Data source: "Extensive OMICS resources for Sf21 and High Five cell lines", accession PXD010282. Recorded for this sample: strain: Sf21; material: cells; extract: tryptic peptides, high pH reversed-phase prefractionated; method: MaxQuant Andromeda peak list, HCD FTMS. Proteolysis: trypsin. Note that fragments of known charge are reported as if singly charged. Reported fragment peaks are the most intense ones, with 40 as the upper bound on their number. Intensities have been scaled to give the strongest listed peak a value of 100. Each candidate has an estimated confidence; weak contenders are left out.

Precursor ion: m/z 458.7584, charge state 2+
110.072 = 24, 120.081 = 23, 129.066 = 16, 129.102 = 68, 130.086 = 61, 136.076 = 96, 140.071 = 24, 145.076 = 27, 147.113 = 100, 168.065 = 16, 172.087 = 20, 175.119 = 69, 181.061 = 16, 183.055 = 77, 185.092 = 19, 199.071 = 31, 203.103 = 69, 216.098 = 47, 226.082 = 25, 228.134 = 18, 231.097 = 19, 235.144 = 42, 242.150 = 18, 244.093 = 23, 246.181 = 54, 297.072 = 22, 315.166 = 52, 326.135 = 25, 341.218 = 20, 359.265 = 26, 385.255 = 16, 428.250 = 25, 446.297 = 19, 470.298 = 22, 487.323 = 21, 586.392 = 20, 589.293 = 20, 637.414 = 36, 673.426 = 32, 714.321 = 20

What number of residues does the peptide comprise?
Residue count: 8.

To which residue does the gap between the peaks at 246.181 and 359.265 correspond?
The gap equals 113.084 and corresponds to leucine or isoleucine (L/I), which has a residue mass of 113.084.

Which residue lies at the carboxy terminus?
Lysine, symbol K.

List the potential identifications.
NESVQLVK
Posterior probability: 0.99

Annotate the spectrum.
y1 at 147.113 | y1-H2O at 129.102 | y1-NH3 at 130.086 | y2 at 246.181 | int. SVQ at 315.166 | a2 at 216.098 | y6 at 673.426 | y3 at 359.265 | b2-H2O at 226.082 | int. SVQL at 428.250 | b2 at 244.093 | y4-NH3 at 470.298 | y4 at 487.323 | y5 at 586.392 | int. VQL at 341.218